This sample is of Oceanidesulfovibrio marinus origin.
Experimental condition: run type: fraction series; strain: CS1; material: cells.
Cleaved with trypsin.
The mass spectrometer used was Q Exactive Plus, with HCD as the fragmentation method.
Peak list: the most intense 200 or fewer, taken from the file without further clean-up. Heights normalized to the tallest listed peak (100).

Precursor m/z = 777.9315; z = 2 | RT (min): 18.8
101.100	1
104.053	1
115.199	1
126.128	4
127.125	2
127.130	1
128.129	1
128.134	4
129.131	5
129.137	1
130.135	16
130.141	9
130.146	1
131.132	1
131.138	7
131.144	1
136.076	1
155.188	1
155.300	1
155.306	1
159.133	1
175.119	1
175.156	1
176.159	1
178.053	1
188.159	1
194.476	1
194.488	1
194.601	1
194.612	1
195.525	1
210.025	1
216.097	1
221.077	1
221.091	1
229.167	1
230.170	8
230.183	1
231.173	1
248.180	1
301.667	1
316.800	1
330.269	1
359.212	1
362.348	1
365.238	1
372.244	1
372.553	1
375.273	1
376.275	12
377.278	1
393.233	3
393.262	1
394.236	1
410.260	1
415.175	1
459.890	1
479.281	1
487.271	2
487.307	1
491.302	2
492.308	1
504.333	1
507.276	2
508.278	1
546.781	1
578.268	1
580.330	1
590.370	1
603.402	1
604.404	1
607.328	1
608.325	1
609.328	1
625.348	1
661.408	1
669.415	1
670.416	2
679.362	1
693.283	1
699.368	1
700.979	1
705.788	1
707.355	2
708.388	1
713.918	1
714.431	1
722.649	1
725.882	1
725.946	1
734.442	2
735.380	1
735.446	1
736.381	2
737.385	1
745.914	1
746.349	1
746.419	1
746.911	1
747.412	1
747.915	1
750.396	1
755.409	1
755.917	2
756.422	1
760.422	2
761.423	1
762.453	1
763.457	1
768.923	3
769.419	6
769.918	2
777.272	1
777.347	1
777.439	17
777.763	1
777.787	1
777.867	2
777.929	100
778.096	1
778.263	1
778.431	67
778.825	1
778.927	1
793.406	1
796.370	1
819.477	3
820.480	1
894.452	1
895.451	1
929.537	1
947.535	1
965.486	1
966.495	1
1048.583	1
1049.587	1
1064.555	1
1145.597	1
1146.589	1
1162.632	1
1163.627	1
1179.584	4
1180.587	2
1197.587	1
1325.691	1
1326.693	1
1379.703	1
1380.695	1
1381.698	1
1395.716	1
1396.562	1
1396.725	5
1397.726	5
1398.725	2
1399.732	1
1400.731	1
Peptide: [TMT6plex]-YNTQGTAVDK[TMT6plex]
Assignment confidence: 99%
Mods: a TMT 6/10/11-plex tag on the N-terminus and a TMT 6/10/11-plex tag on K10 | Elemental formula: C62[13C]8H113N15[15N]2O22 | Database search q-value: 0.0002 | Residues whose order the peaks leave open: none
Peak identities: {"126.128": "reporter", "127.125": "reporter", "127.130": "reporter", "128.129": "reporter", "128.134": "reporter", "129.131": "reporter", "129.137": "reporter", "130.135": "reporter", "130.141": "reporter", "130.146": "reporter", "131.132": "reporter", "131.138": "reporter", "131.144": "reporter", "136.076": "immonium Y", "216.097": "internal NT", "230.170": "intact tag", "231.173": "intact tag 13C", "365.238": "a1", "376.275": "y1", "377.278": "y1 13C", "393.233": "b1", "394.236": "b1 13C", "479.281": "a2", "491.302": "y2", "492.308": "y2 13C", "507.276": "b2", "508.278": "b2 13C", "580.330": "a3", "590.370": "y3", "608.325": "b3", "609.328": "b3 13C", "661.408": "y4", "708.388": "a4", "736.381": "b4", "737.385": "b4 13C", "762.453": "y5", "763.457": "y5 13C", "768.923": "parent-H2O++", "769.419": "parent-NH3++", "769.918": "parent-NH3++ 13C", "777.929": "parent++", "778.431": "parent++ 13C", "778.927": "parent++ 13C2", "793.406": "b5", "819.477": "y6", "820.480": "y6 13C", "894.452": "b6", "895.451": "b6 13C", "947.535": "y7", "965.486": "b7", "966.495": "b7 13C", "1048.583": "y8", "1049.587": "y8 13C", "1064.555": "b8", "1145.597": "y9-NH3", "1162.632": "y9", "1163.627": "y9 13C", "1179.584": "b9", "1180.587": "b9 13C"}